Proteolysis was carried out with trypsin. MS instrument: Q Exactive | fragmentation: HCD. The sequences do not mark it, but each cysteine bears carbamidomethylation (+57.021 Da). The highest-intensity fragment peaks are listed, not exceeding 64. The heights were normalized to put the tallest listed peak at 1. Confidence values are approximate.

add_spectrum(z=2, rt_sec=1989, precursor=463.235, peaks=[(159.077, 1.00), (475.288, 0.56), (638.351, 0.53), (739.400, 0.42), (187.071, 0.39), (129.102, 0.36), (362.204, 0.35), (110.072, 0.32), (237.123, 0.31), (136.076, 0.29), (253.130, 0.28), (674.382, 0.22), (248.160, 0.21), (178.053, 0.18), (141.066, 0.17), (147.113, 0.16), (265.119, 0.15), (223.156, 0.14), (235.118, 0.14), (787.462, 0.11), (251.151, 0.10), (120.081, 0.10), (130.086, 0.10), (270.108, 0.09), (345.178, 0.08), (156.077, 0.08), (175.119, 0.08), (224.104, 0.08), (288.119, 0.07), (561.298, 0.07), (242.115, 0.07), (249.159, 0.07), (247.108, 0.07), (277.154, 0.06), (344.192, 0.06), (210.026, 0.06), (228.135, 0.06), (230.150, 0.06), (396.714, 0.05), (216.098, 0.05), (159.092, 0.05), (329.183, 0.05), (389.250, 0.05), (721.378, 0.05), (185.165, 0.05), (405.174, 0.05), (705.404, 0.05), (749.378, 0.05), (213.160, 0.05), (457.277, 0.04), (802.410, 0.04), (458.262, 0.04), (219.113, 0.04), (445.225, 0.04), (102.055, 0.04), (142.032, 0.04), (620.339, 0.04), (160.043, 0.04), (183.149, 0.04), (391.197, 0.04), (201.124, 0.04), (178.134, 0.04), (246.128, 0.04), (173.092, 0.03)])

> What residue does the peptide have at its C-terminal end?
K = lysine.

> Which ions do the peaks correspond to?
- y1+ +K, 147.11
- y2+ +T, 248.16
- y3+ +N, 362.20
- y4+ +L, 475.29
- y5+ +Y, 638.35
- y6+ +T, 739.40
- b2+ +DA, 187.07
- b3+ +T, 288.12
- y1-H2O+, 129.10
- y1-NH3+, 130.09
- y2-H2O+, 230.15
- y3-H2O+, 344.19
- y3-NH3+, 345.18
- y4-H2O+, 457.28
- y4-NH3+, 458.26
- y5-H2O+, 620.34
- y7-H2O++, 396.71
- b3-H2O+, 270.11
- a2+, 159.08
- int(AT), 173.09
- int(NT), 216.10
- int(LN), 228.14
- int(TY-CO), 237.12
- int(TY-H2O), 247.11
- int(YL-CO), 249.16
- int(TY), 265.12
- int(YL), 277.15
- int(LNT), 329.18
- int(YLN), 391.20
- Y immonium, 136.08

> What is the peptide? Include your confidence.
DATYLNTK
Confidence in the match: almost certain